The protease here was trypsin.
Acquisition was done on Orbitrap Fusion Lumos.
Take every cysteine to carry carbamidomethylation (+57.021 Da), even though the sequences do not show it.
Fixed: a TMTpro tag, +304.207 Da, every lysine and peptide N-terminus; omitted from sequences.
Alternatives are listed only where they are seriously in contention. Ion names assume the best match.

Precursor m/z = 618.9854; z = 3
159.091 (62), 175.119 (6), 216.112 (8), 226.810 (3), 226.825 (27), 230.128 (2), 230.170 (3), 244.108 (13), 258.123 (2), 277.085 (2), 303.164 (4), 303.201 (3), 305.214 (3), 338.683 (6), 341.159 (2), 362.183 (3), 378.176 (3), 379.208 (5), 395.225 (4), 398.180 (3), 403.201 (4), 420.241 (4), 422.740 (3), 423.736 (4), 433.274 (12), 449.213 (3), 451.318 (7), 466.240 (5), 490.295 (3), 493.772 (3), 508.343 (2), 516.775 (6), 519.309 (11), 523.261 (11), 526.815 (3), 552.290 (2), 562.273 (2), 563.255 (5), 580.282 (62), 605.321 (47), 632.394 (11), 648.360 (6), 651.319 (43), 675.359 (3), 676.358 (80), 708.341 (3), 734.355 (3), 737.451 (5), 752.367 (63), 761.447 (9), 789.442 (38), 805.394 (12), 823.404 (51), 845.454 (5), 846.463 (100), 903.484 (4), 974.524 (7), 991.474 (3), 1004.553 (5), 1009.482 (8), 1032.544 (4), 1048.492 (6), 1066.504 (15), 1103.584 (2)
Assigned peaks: y1 +R at 175.119, y3 +GF at 379.208, y4 +S at 466.240, y5 +G at 523.261, y6 +G at 580.282, y7 +A at 651.319, y8 +T at 752.367, y9 +A at 823.404, y10 +W at 1009.482, y11 +G at 1066.504, b1 +Q at 433.274, b2 +G at 490.295, b3 +N[+0.9840] at 605.321, b4 +A at 676.358, b5 +L at 789.442, b6 +G at 846.463, b7 +W at 1032.544, b8 +A at 1103.584, y3-NH3 at 362.183, y4-NH3 at 449.213, y6-H2O at 562.273, y6-NH3 at 563.255, y8-H2O at 734.355, y9-H2O at 805.394, y9-H2O 2+ at 403.201, y10-H2O at 991.474, y11-H2O at 1048.492, a4 at 648.360, a5 at 761.447, a7 at 1004.553, internal GW-CO at 216.112, internal WA-CO at 230.128, internal GW at 244.108, internal WA at 258.123, imm(W) at 159.091, whole tag at 305.214
Sequence: QGN[+0.9840]ALGWATAGGSGFR (secure)
PTMs: deamidation on N3; Elemental formula: C75[13C]7H124N22[15N]2O25; Mass error: -0.1 ppm; Share of listed intensity explained: 83%; Backbone bonds with an ion: 14 of 15; Precursor neutral mass: 1853.934 Da